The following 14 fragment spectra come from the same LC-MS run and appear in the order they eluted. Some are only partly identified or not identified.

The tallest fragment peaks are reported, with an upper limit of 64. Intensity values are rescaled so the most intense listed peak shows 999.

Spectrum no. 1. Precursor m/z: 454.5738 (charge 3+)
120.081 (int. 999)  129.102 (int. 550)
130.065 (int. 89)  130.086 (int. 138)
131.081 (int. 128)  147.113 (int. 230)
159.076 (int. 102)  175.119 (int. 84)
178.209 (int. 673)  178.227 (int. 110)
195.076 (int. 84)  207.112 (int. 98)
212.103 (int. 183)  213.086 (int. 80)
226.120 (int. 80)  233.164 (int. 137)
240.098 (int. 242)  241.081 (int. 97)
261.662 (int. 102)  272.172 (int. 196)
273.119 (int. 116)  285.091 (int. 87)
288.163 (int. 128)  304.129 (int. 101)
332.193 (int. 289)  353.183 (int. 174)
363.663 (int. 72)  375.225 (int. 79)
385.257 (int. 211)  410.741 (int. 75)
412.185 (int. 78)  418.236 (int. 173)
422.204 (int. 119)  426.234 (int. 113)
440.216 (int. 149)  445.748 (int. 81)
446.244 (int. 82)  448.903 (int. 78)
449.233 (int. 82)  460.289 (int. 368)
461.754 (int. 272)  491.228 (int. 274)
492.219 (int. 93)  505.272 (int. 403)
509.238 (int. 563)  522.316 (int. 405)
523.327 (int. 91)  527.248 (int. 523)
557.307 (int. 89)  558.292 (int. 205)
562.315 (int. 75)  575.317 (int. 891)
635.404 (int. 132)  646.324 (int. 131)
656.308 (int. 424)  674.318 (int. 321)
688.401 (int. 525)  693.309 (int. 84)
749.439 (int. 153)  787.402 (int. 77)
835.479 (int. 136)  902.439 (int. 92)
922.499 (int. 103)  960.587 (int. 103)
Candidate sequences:
  QE(-h2o)LSSFIDKGQK: 55%
  QELS(-h2o)SFIDKGQK: 30%
  none of these: 15%
Localization is not certain.
What each peak is, assuming the first: 120.081 is imm. F, 129.102 is y1-H2O, 130.086 is y1-NH3, 147.113 is y1, 212.103 is a2, 240.098 is b2, 288.163 is y5++, 332.193 is y3, 353.183 is b3, 418.236 is y7++, 422.204 is b4-H2O, 440.216 is b4, 448.903 is precursor-NH3+++, 449.233 is precursor-NH3+++ isotope, 460.289 is y4, 461.754 is y8++, 505.272 is y9++, 509.238 is b5-H2O, 527.248 is b5, 557.307 is y5-H2O, 558.292 is y5-NH3, 575.317 is y5, 646.324 is a6, 656.308 is b6-H2O, 674.318 is b6, 688.401 is y6, 787.402 is b7, 835.479 is y7, 922.499 is y8

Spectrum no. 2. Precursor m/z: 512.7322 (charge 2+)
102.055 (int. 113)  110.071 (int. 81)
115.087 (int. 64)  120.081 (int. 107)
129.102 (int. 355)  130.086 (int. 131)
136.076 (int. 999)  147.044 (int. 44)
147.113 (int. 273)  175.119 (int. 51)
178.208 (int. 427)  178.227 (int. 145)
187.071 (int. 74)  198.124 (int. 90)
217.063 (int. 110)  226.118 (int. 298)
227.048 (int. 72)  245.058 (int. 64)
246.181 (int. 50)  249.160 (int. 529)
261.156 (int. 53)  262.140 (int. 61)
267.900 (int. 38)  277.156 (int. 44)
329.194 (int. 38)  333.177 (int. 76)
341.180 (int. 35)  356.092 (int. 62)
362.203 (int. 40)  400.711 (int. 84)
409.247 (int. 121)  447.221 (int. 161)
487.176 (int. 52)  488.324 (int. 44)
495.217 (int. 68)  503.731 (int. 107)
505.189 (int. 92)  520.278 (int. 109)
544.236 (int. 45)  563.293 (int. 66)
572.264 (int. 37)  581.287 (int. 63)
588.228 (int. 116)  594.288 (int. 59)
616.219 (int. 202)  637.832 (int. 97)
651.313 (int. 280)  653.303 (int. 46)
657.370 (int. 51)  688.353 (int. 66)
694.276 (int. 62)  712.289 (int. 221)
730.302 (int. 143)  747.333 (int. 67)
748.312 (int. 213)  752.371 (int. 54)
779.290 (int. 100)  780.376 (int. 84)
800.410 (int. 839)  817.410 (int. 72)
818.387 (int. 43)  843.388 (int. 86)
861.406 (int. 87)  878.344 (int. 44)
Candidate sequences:
  YLGEEYVK with an aluminium ion in place of three protons (+23.958 Da); the site is not settled: 90%
What each peak is: 102.055 is imm. E, 129.102 is y1-H2O, 130.086 is y1-NH3, 136.076 is imm. Y, 147.113 is y1, 246.181 is y2, 249.160 is a2, 277.156 is b2, 409.247 is y3, 487.176 is b4, 503.731 is precursor-H2O++, 520.278 is y4-H2O, 588.228 is a5, 616.219 is b5, 730.302 is y6-H2O, 748.312 is y6, 779.290 is b6, 843.388 is y7-H2O, 861.406 is y7, 878.344 is b7

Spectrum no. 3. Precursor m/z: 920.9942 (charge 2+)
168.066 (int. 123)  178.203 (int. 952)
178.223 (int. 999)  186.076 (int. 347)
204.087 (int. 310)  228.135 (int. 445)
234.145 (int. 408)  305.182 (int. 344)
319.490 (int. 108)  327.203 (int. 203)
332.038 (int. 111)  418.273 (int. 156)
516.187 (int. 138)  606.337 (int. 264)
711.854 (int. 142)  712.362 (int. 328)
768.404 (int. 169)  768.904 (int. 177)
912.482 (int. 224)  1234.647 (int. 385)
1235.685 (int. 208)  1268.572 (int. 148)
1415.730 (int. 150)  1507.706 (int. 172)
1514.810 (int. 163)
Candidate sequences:
  LNVVGTHRIEDGMLASK picked at isotope +1: 90%
What each peak is: 228.135 is b2, 234.145 is y2, 305.182 is y3, 327.203 is b3, 418.273 is y4, 606.337 is y6, 711.854 is b13++, 768.404 is b14++, 768.904 is b14++ isotope, 1234.647 is b11

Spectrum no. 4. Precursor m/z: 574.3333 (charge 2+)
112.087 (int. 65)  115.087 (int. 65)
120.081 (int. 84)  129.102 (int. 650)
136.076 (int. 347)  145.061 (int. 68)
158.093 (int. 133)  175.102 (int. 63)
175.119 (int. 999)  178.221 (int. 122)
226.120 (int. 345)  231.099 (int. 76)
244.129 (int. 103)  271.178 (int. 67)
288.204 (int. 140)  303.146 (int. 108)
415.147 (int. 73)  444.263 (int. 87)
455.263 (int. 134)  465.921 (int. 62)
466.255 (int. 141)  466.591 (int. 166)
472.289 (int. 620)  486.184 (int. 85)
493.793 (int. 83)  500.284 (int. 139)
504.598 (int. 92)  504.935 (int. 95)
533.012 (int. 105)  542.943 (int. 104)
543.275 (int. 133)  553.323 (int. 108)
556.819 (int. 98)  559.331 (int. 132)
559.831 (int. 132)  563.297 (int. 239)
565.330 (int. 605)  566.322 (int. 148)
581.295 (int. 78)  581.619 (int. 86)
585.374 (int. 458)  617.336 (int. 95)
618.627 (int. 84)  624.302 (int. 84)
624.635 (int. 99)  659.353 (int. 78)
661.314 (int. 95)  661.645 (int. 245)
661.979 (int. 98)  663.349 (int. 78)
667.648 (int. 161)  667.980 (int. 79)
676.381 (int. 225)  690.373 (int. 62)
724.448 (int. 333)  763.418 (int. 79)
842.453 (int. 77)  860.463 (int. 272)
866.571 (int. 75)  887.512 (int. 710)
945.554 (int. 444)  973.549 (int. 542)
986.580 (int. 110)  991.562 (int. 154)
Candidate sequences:
  GSVYRLPSLR: 99%
What each peak is: 112.087 is imm. R-NH3, 136.076 is imm. Y, 145.061 is b2, 158.093 is y1-NH3, 175.119 is y1, 226.120 is b3-H2O, 244.129 is b3, 271.178 is y2-NH3, 288.204 is y2, 444.263 is y7-NH3++, 455.263 is y4-NH3, 472.289 is y4, 493.793 is y8-NH3++, 563.297 is b5, 565.330 is precursor-H2O++, 585.374 is y5, 659.353 is b6-NH3, 676.381 is b6, 724.448 is y6-NH3, 842.453 is b8-H2O, 860.463 is b8, 887.512 is y7-NH3, 945.554 is a9, 973.549 is b9, 986.580 is y8-NH3

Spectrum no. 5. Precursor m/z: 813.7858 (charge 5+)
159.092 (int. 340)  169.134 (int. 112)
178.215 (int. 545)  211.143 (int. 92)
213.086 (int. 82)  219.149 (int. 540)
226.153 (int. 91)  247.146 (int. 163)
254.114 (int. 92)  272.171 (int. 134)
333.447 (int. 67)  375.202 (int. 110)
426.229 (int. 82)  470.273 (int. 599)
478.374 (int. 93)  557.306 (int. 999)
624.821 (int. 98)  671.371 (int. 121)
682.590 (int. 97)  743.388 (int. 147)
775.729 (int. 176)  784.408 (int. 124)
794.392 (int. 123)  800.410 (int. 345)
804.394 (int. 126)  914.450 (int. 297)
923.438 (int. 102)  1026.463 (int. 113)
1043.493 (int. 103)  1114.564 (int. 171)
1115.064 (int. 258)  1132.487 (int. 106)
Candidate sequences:
  FVQGNTVEVSC(cam)HPGYSLPKEQTTVTC(cam)TENGWSPTPR picked at isotope +1: 90%
What each peak is: 159.092 is imm. W, 211.143 is LP internal, 219.149 is a2, 247.146 is b2, 272.171 is y2, 375.202 is b3, 470.273 is y4, 557.306 is y5, 743.388 is y6, 800.410 is y7, 914.450 is y8, 1026.463 is y9-NH3, 1043.493 is y9

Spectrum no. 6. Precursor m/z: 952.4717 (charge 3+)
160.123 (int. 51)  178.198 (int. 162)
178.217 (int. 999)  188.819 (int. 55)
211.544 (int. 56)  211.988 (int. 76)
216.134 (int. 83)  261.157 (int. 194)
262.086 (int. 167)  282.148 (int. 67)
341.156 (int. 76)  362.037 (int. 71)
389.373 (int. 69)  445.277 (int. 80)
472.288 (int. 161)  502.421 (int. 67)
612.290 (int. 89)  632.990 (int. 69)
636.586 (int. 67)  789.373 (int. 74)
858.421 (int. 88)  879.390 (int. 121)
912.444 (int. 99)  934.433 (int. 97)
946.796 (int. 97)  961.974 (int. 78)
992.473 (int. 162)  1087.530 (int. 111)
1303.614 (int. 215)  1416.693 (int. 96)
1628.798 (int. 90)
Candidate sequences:
  TC(cam)SKSSIDIKNGFISESQYTYALNK picked at isotope +1: 90%
What each peak is: 261.157 is y2, 262.086 is b2, 445.277 is y4, 879.390 is b8, 992.473 is b9, 1087.530 is y9, 1303.614 is y11, 1416.693 is y12

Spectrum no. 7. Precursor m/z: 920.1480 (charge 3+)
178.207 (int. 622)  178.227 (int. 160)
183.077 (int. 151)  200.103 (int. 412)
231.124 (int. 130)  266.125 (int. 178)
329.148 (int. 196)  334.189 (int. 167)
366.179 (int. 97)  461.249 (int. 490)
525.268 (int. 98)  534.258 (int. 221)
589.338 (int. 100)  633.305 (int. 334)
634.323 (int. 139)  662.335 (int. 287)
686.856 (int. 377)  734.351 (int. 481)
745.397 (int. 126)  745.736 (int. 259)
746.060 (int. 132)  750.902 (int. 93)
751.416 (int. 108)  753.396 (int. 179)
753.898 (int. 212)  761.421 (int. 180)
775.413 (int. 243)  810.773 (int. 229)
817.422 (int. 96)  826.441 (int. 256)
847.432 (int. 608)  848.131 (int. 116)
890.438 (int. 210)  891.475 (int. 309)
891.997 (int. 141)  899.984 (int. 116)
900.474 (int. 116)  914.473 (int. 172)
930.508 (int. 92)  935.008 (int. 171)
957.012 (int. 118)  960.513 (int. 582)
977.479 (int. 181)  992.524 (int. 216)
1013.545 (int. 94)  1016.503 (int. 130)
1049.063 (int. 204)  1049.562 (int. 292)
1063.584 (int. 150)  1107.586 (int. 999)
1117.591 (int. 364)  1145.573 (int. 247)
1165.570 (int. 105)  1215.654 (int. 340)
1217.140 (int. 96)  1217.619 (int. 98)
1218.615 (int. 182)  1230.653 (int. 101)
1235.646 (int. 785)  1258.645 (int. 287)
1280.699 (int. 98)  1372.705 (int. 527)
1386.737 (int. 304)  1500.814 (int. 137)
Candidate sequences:
  AQEPVHLDSPAIKHQFLLTGDTQGR: 99%
What each peak is: 183.077 is b2-NH3, 200.103 is b2, 231.124 is y4++, 266.125 is HQ internal, 329.148 is b3, 334.189 is PVH internal, 366.179 is HLD internal, 461.249 is y4, 525.268 is b5, 633.305 is y6, 662.335 is b6, 686.856 is y12++, 734.351 is y7, 750.902 is y13++, 753.396 is b14-H2O++, 753.898 is b14-NH3++, 775.413 is b7, 810.773 is y22+++, 817.422 is b15-H2O++, 826.441 is b15++, 847.432 is y8, 890.438 is b8, 891.475 is y16++, 899.984 is b16++, 914.473 is precursor-NH3+++, 935.008 is y17++, 960.513 is y9, 977.479 is b9, 992.524 is y18++, 1049.063 is y19++, 1049.562 is y19++ isotope, 1063.584 is b19++, 1107.586 is y10, 1117.591 is y20++, 1145.573 is b11, 1215.654 is y22++, 1217.619 is y11-H2O, 1218.615 is y11-NH3, 1230.653 is a12, 1235.646 is y11, 1258.645 is b12, 1372.705 is y12, 1386.737 is b13, 1500.814 is y13

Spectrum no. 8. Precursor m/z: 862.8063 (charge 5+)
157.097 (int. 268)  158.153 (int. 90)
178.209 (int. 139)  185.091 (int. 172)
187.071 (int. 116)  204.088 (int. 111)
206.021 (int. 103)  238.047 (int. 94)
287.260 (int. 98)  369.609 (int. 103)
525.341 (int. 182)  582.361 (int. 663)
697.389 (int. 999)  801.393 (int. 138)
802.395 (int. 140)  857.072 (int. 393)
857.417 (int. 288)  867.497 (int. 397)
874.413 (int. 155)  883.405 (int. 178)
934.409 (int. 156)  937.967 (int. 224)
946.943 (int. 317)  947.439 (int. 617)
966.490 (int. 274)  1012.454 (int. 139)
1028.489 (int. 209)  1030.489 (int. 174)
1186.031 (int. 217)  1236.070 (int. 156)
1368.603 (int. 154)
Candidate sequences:
  SPPEISHGVVAHTSDSYQYGEEVTYKC(cam)SEGFGIDGPPIAK picked at isotope +1: 60%
  none of these: 40%
What each peak is: 157.097 is a2, 185.091 is b2, 187.071 is GE internal, 525.341 is y5, 582.361 is y6, 697.389 is y7, 801.393 is b16++, 867.497 is y9, 946.943 is b18++, 947.439 is b18++ isotope, 1028.489 is b19++, 1186.031 is b22++

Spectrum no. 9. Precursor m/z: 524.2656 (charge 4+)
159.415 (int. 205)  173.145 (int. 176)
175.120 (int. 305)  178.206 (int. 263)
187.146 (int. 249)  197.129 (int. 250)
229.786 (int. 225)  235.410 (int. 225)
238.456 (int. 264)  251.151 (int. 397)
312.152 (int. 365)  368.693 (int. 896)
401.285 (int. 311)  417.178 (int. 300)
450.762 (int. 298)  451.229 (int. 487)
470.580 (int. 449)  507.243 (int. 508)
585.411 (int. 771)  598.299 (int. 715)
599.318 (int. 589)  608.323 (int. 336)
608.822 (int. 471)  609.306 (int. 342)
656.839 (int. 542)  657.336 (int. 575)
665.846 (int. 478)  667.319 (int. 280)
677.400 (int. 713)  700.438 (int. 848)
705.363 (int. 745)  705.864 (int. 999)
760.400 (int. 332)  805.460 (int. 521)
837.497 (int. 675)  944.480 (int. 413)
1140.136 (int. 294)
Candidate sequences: no reliable match

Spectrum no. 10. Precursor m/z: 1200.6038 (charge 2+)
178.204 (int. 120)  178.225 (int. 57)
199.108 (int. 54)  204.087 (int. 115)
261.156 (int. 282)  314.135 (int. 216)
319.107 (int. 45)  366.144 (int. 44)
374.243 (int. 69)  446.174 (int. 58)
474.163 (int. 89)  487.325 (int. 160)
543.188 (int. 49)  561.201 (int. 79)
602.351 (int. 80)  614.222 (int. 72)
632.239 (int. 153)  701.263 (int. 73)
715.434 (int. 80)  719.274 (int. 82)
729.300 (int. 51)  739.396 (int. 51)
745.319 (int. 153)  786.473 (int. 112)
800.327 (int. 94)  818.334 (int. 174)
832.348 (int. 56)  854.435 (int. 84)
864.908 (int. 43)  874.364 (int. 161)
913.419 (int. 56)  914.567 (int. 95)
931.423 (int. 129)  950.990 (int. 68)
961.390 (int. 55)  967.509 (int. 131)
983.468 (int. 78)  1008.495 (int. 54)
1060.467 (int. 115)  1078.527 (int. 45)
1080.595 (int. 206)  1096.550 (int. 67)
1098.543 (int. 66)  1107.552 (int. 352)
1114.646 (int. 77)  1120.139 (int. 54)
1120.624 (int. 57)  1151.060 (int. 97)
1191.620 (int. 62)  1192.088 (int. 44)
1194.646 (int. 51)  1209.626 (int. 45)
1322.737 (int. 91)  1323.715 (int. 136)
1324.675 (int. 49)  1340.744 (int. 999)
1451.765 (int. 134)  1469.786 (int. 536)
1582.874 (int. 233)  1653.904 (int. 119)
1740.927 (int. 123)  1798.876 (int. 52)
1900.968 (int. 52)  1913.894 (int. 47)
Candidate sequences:
  VSPTDC(cam)SAIEPEAEKALDLINK: 99%
What each peak is: 199.108 is PT internal, 261.156 is y2, 314.135 is PTD internal, 319.107 is C(cam)SA internal, 374.243 is y3, 474.163 is PTDC(cam) internal, 487.325 is y4, 561.201 is PTDC(cam)S internal, 602.351 is y5, 632.239 is PTDC(cam)SA internal, 715.434 is y6, 786.473 is y7, 800.327 is b8-H2O, 818.334 is b8, 913.419 is b9-H2O, 914.567 is y8, 931.423 is b9, 950.990 is y17++, 1008.495 is y18++, 1060.467 is b10, 1098.543 is y20-H2O++, 1107.552 is y20++, 1114.646 is y10, 1151.060 is y21++, 1192.088 is precursor-NH3++, 1322.737 is y12-H2O, 1323.715 is y12-NH3, 1340.744 is y12, 1451.765 is y13-H2O, 1469.786 is y13, 1582.874 is y14, 1653.904 is y15, 1740.927 is y16, 1900.968 is y17, 1913.894 is b18

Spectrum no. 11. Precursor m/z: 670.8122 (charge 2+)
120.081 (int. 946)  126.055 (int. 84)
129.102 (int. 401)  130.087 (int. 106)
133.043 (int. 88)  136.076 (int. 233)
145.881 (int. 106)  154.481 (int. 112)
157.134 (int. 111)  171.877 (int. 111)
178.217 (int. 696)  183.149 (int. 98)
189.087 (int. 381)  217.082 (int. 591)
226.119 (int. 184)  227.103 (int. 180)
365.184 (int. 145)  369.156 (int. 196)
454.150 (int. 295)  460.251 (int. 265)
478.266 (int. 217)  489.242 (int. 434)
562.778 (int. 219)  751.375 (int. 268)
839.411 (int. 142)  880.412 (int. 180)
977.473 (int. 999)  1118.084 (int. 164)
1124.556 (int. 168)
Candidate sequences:
  SEFPESWLW(diox)K: 90%
What each peak is: 120.081 is imm. F, 129.102 is y1-H2O, 130.087 is y1-NH3, 189.087 is a2, 217.082 is b2, 227.103 is PE internal, 365.184 is y2, 478.266 is y3, 489.242 is y7++, 562.778 is y8++, 751.375 is y5, 880.412 is y6, 977.473 is y7, 1124.556 is y8

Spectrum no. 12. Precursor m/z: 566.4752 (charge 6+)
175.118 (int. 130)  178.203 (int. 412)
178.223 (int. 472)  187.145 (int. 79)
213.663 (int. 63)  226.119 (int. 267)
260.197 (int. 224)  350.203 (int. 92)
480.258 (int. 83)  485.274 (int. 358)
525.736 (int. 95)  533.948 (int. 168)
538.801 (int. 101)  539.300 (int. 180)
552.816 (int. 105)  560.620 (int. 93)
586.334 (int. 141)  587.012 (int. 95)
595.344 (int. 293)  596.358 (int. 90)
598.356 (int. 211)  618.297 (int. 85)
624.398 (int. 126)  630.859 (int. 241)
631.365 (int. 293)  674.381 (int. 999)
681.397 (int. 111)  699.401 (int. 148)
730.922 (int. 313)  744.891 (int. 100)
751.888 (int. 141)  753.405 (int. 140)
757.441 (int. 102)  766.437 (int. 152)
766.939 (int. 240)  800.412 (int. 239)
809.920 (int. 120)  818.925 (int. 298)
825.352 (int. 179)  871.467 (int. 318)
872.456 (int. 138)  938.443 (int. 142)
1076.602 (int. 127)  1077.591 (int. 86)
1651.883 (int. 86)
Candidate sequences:
  KVADALTLAVGHVDDMPQALSALSDLHAHKLR picked at isotope +1: 90%
What each peak is: 175.118 is y1, 226.119 is PQ internal, 350.203 is b7++, 485.274 is b5, 538.801 is y9++, 539.300 is y9++ isotope, 586.334 is y16+++, 595.344 is y10++, 598.356 is b6, 624.398 is y5, 630.859 is y11++, 631.365 is y11++ isotope, 674.381 is y12++, 681.397 is b7-H2O, 699.401 is b7, 730.922 is y13++, 744.891 is b15-NH3++, 753.405 is b15++, 757.441 is y14-H2O++, 766.437 is y14++, 766.939 is y14++ isotope, 809.920 is b16-H2O++, 818.925 is b16++, 1076.602 is y9

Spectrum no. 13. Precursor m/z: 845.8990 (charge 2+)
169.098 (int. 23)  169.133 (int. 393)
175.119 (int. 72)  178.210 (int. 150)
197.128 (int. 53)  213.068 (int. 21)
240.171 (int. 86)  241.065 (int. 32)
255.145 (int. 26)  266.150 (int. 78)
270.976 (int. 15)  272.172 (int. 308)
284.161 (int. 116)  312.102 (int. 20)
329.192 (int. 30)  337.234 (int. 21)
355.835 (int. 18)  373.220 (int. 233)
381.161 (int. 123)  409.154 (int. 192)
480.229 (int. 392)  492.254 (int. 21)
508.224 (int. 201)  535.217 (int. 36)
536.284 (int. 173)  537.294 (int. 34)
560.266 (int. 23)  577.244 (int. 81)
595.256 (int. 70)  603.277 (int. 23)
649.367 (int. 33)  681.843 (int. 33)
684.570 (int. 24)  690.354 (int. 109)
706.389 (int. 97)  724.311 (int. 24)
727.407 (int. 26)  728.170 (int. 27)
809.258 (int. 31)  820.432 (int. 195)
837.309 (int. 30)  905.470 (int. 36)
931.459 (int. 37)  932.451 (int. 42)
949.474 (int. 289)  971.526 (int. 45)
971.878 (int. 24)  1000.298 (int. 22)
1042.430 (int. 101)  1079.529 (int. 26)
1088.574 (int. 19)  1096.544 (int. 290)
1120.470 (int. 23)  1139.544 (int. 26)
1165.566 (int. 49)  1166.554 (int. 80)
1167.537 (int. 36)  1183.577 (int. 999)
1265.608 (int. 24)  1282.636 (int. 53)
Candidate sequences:
  C(pyrocam)PAPVSFENGIYTPR: 75%
  none of these: 25%
What each peak is: 169.098 is PA internal, 169.133 is PV-CO internal, 175.119 is y1, 197.128 is PV internal, 213.068 is a2, 241.065 is b2, 255.145 is y2-NH3, 266.150 is PAP internal, 272.172 is y2, 284.161 is PVS internal, 312.102 is b3, 373.220 is y3, 381.161 is a4, 409.154 is b4, 480.229 is a5, 508.224 is b5, 536.284 is y4, 577.244 is b6-H2O, 595.256 is b6, 649.367 is y5, 681.843 is y12-NH3++, 690.354 is y12++, 706.389 is y6, 724.311 is b7-H2O, 820.432 is y7, 931.459 is y8-H2O, 932.451 is y8-NH3, 949.474 is y8, 1042.430 is b10, 1096.544 is y9, 1165.566 is y10-H2O, 1166.554 is y10-NH3, 1183.577 is y10, 1265.608 is y11-NH3, 1282.636 is y11

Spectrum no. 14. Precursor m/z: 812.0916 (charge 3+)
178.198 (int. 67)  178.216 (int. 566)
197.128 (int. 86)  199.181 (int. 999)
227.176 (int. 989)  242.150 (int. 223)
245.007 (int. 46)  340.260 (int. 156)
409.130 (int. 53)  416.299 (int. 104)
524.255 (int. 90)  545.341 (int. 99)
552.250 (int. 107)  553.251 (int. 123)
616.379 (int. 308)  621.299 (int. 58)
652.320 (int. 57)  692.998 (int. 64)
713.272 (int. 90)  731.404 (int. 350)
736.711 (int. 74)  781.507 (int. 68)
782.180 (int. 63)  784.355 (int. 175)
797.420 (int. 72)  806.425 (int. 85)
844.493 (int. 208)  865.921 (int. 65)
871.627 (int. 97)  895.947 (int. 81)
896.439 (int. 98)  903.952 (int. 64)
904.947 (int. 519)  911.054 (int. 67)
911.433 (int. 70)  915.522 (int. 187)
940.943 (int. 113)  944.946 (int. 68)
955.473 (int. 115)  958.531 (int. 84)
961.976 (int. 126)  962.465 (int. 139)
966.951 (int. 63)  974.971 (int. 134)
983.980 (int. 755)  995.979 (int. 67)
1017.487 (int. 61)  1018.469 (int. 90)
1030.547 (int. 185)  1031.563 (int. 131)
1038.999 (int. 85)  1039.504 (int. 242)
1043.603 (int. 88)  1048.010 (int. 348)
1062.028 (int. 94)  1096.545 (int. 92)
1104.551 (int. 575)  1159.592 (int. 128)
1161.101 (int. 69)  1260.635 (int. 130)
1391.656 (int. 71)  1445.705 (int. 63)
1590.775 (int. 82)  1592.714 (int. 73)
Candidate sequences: no peptide assigned

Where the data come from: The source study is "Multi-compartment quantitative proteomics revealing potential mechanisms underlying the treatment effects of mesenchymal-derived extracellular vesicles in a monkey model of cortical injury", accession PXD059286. The sample was taken from Macaca mulatta. Recorded for this sample: material: depleted plasma; health: cortical injury of primary motor cortex; time: 14 days after injury (before second infusion). The digest was prepared with trypsin. The mass spectrometer used was Orbitrap Fusion Lumos, with HCD as the fragmentation method.